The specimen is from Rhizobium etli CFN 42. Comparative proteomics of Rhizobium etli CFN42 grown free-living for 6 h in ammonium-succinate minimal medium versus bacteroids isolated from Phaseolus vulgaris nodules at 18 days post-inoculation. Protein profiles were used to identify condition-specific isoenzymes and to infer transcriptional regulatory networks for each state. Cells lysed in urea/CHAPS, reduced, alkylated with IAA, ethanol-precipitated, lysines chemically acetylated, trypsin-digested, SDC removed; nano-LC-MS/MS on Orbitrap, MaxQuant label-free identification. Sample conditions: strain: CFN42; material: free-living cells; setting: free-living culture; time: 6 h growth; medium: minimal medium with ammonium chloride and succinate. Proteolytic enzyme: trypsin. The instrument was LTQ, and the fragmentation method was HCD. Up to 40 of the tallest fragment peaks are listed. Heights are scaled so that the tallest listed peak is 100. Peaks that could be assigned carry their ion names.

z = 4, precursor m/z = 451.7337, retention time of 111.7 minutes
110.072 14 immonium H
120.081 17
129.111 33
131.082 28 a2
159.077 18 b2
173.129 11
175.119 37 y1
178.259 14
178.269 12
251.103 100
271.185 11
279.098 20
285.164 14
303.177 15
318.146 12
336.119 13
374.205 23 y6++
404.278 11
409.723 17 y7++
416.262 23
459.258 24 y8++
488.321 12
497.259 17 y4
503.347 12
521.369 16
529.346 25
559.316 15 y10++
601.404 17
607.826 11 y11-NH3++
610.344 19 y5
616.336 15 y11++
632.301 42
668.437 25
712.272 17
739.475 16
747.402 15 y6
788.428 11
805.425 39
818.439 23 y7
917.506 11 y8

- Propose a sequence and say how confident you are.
  SAEDAVNSLVAHINHAR
Certainty: 0.99
Competing matches: n/a
Probably mixed in: HADLDC(cam)ILLAGR (3+, m/z 451.90): y3 303.177, y4 416.262, y5 529.346, b6 712.272